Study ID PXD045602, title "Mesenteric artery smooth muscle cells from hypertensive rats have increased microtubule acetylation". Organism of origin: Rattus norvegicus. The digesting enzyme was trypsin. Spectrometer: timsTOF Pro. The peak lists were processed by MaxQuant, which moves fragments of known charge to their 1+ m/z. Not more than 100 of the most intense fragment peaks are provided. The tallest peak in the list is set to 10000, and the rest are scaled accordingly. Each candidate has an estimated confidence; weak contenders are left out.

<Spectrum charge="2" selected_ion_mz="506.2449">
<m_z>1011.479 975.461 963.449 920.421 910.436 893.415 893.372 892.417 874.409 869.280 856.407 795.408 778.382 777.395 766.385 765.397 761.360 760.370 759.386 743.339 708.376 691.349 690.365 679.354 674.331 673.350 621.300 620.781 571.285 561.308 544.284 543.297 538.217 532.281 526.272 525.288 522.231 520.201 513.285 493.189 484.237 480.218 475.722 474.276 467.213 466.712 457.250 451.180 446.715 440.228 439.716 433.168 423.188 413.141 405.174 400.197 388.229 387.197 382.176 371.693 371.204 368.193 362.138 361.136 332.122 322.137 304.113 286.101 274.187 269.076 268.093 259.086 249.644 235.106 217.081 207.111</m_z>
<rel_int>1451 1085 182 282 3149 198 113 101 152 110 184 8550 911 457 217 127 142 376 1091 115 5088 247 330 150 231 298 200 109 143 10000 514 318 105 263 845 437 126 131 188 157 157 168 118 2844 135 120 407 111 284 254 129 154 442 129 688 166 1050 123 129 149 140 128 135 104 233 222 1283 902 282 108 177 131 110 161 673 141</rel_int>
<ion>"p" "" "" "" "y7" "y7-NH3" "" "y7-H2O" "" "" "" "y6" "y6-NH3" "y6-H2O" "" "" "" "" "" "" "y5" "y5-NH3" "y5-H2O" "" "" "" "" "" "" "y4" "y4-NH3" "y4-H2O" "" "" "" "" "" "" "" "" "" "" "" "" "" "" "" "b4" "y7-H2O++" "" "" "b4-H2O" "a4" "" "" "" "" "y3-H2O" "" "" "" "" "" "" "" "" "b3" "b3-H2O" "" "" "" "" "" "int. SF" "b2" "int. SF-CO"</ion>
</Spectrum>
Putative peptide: TDSFRVTW
Assignment confidence: 70%
Also possible: TDSFVRTW, probability 25%
Precursor neutral mass: 1010.475 Da